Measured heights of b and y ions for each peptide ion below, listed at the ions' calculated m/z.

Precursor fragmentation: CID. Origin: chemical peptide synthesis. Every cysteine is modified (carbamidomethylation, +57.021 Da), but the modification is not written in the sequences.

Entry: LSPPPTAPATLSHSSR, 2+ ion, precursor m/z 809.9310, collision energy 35
262.1510[1] (y2), 298.1761[1] (b3), 349.1830[1] (y3), 395.2289[1] (b4),
429.7250[1] (y8 2+), 478.2514[1] (y9 2+), 486.2419[1] (y4), 492.2816[1] (b5),
564.2938[1] (y11 2+), 573.2739[1] (y5), 593.3293[1] (b6), 612.8202[2] (y12 2+),
661.3466[1] (y13 2+), 664.3665[1] (b7), 679.3591[1] (b14 2+), 686.3580[1] (y6),
709.8730[100] (y14 2+), 722.8752[1] (b15 2+), 753.3890[1] (y15 2+), 761.4192[1] (b8),
787.4057[1] (y7), 832.4564[1] (b9), 858.4428[1] (y8), 933.5040[1] (b10),
955.4955[3] (y9), 1026.5327[1] (y10), 1046.5880[1] (b11), 1127.5803[1] (y11),
1133.6201[1] (b12), 1224.6332[1] (y12), 1270.6790[1] (b13), 1321.6859[2] (y13),
1418.7386[1] (y14), 1444.7430[1] (b15)

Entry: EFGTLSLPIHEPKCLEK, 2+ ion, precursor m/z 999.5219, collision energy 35
334.1397[1] (b3), 389.2395[2] (y3), 435.1874[2] (b4), 520.7633[2] (y8 2+),
548.2715[2] (b5), 548.2953[2] (b10 2+), 549.2701[5] (y4), 577.3054[1] (y9 2+),
612.8166[1] (b11 2+), 625.8317[9] (y10 2+), 635.3035[2] (b6), 661.3430[1] (b12 2+),
677.3651[3] (y5), 682.3738[3] (y11 2+), 725.3904[2] (b13 2+), 725.8898[6] (y12 2+),
748.3876[5] (b7), 774.4178[45] (y6), 782.4318[7] (y13 2+), 805.4058[2] (b14 2+),
832.9556[2] (y14 2+), 845.4404[4] (b8), 861.4664[15] (y15 2+), 861.9478[15] (b15 2+),
903.4604[15] (y7), 926.4691[21] (b16 2+), 935.0005[45] (y16 2+), 958.5244[21] (b9),
1040.5193[16] (y8), 1095.5834[9] (b10), 1153.6034[4] (y9), 1224.6259[27] (b11),
1250.6561[100] (y10), 1321.6787[1] (b12), 1363.7402[10] (y11), 1449.7737[5] (b13),
1450.7722[20] (y12), 1563.8563[3] (y13), 1609.8043[1] (b14), 1664.9041[1] (y14),
1721.9254[1] (y15), 1722.8883[3] (b15), 1851.9309[1] (b16), 1868.9939[1] (y16)

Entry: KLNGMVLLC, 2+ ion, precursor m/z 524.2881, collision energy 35
179.0485[42] (y1), 207.1290[1] (b4 2+), 242.1863[2] (b2), 292.1326[35] (y2),
322.1834[1] (b6 2+), 356.2292[3] (b3), 378.7255[1] (b7 2+), 405.2166[73] (y3),
413.2507[3] (b4), 435.2675[4] (b8 2+), 504.2850[16] (y4), 544.2912[20] (b5),
635.3255[3] (y5), 643.3596[27] (b6), 692.3470[10] (y6), 756.4437[43] (b7),
806.3899[3] (y7), 869.5277[100] (b8), 919.4740[1] (y8)

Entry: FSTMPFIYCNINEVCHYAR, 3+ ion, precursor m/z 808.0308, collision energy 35
235.1077[1] (b2), 246.1561[1] (y2), 336.1554[2] (b3), 403.1923[1] (y6 2+),
409.2194[1] (y3), 467.1959[2] (b4), 524.7351[1] (y8 2+), 546.2783[1] (y4),
564.2487[1] (b5), 581.2771[1] (y9 2+), 638.2986[1] (y10 2+), 706.3090[1] (y5),
711.3171[1] (b6), 718.3139[5] (y11 2+), 799.8456[7] (y12 2+), 824.4011[1] (b7),
856.3876[3] (y13 2+), 929.9218[4] (y14 2+), 934.4200[1] (y7), 978.4482[100] (y15 2+),
987.4645[1] (b8), 1007.4365[1] (b16 2+), 1043.9684[9] (y16 2+), 1048.4629[1] (y8),
1094.4923[17] (y17 2+), 1124.4867[1] (b18 2+), 1138.0083[3] (y18 2+), 1147.4951[1] (b9),
1161.5470[1] (y9), 1261.5381[1] (b10), 1275.5898[1] (y10), 1374.6221[1] (b11),
1435.6205[1] (y11), 1488.6650[1] (b12), 1598.6838[1] (y12), 1617.7076[1] (b13),
1711.7679[1] (y13), 1716.7760[1] (b14), 1858.8363[1] (y14)

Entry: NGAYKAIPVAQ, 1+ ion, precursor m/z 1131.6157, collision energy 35
406.1721[4] (b4), 414.2347[1] (y4), 527.3188[1] (y5), 534.2671[6] (b5),
598.3559[1] (y6), 605.3042[20] (b6), 718.3882[100] (b7), 726.4509[2] (y7),
815.4410[2] (b8), 889.5142[3] (y8), 914.5094[13] (b9), 960.5513[1] (y9),
985.5466[19] (b10), 1017.5728[3] (y10)

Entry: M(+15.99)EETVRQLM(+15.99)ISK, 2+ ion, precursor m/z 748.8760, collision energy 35
234.1448[43] (y2), 277.0853[13] (b2), 347.2289[37] (y3), 368.2071[6] (y6 2+),
406.1279[20] (b3), 445.7055[6] (b7 2+), 446.2577[6] (y7 2+), 494.2643[38] (y4),
495.7919[13] (y8 2+), 502.2475[20] (b8 2+), 507.1755[13] (b4), 546.3157[65] (y9 2+),
575.7652[73] (b9 2+), 606.2440[14] (b5), 607.3484[18] (y5), 610.8370[100] (y10 2+),
632.3073[19] (b10 2+), 675.8232[53] (b11 2+), 735.4069[18] (y6), 762.3451[18] (b6),
890.4036[32] (b7), 891.5081[39] (y7), 990.5765[12] (y8), 1003.4877[79] (b8),
1091.6241[24] (y9), 1150.5231[58] (b9), 1220.6667[11] (y10), 1263.6072[70] (b10),
1349.7094[6] (y11), 1350.6392[40] (b11)